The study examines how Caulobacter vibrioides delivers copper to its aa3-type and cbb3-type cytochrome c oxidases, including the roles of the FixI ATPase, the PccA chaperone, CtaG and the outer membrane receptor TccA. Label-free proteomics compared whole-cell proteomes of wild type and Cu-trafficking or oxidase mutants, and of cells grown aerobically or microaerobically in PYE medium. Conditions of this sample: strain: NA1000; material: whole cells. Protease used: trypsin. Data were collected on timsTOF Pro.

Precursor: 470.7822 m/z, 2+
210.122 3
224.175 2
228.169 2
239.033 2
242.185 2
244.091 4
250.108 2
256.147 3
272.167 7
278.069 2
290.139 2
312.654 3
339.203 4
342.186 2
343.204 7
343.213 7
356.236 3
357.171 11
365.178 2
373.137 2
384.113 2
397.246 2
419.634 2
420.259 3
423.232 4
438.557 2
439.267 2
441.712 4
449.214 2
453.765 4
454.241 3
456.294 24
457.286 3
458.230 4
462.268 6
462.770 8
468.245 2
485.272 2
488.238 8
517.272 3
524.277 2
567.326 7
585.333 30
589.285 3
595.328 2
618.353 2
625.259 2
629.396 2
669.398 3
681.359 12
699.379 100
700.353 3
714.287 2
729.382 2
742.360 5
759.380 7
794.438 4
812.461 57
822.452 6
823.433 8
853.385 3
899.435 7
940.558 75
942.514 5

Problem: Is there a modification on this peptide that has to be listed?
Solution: No, none.

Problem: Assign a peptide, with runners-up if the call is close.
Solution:
1. KLNELAPR: confident, 99%

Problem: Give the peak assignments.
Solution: 224.175: b(2)-H2O | 242.185: b(2) | 272.167: y(2) | 339.203: b(3)-NH3 | 343.213: y(3) | 356.236: b(3) | 439.267: y(4)-NH3 | 456.294: y(4) | 462.268: precursor-NH3^2+ | 468.245: b(4)-NH3 | 485.272: b(4) | 567.326: y(5)-H2O | 585.333: y(5) | 669.398: b(6) | 681.359: y(6)-H2O | 699.379: y(6) | 794.438: y(7)-H2O | 812.461: y(7) | 940.558: precursor

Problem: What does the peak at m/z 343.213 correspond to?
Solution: m/z 343.213, ion y(3), the last 3 residues (APR), charge 1+.

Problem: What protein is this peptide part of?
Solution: Large ribosomal subunit protein uL15 (rplO, B8H4F3), residues 3 to 10.

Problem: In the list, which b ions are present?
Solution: b2, b3, b4 and b6.